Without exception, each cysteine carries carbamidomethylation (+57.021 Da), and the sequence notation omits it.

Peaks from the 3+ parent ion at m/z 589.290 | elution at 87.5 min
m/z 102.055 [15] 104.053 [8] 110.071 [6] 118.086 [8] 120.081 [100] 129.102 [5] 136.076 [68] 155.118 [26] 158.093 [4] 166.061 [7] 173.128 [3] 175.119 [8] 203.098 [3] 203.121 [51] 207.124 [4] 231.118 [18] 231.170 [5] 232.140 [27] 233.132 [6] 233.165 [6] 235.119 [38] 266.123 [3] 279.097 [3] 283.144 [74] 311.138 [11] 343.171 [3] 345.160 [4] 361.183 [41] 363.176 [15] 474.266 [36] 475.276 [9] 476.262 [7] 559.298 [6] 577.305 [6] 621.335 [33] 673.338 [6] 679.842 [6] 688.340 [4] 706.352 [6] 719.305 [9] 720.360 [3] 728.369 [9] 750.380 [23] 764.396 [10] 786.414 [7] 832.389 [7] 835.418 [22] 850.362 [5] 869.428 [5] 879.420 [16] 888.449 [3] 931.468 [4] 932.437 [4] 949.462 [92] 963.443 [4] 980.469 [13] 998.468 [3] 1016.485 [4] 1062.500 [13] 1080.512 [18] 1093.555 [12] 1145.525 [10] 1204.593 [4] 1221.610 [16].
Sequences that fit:
* FYPHQLTEEFIEGR: high
Chemical formula: C82H116N20O24
Bonds covered: 12 of 13
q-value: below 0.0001
Matched peaks:
m/z 102.055 [15](imm. E) 104.053 [8](unknown) 110.071 [6](imm. H) 118.086 [8](unknown) 120.081 [100](imm. F) 129.102 [5](unknown) 136.076 [68](imm. Y) 155.118 [26](unknown) 158.093 [4](y(1)-NH3) 166.061 [7](unknown) 173.128 [3](unknown) 175.119 [8](y(1)) 203.098 [3](unknown) 203.121 [51](unknown) 207.124 [4](internal PH-CO) 231.118 [18](unknown) 231.170 [5](unknown) 232.140 [27](y(2)) 233.132 [6](unknown) 233.165 [6](unknown) 235.119 [38](internal PH) 266.123 [3](internal HQ) 279.097 [3](unknown) 283.144 [74](a(2)) 311.138 [11](b(2)) 343.171 [3](y(3)-H2O) 345.160 [4](unknown) 361.183 [41](y(3)) 363.176 [15](internal PHQ) 474.266 [36](y(4)) 475.276 [9](unknown) 476.262 [7](internal PHQL) 559.298 [6](unknown) 577.305 [6](internal PHQLT) 621.335 [33](y(5)) 673.338 [6](unknown) 679.842 [6](y(11)++) 688.340 [4](unknown) 706.352 [6](internal PHQLTE) 719.305 [9](unknown) 720.360 [3](unknown) 728.369 [9](y(12)++) 750.380 [23](y(6)) 764.396 [10](unknown) 786.414 [7](unknown) 832.389 [7](unknown) 835.418 [22](unknown) 850.362 [5](unknown) 869.428 [5](b(7)-H2O) 879.420 [16](y(7)) 888.449 [3](unknown) 931.468 [4](unknown) 932.437 [4](unknown) 949.462 [92](unknown) 963.443 [4](y(8)-NH3) 980.469 [13](y(8)) 998.468 [3](b(8)-H2O) 1016.485 [4](b(8)) 1062.500 [13](unknown) 1080.512 [18](unknown) 1093.555 [12](y(9)) 1145.525 [10](b(9)) 1204.593 [4](y(10)-NH3) 1221.610 [16](y(10)).

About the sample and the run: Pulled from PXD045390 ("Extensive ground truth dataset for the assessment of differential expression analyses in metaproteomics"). Proteolysis was carried out with trypsin. The instrument was Orbitrap Exploris 480, and the fragmentation method was HCD.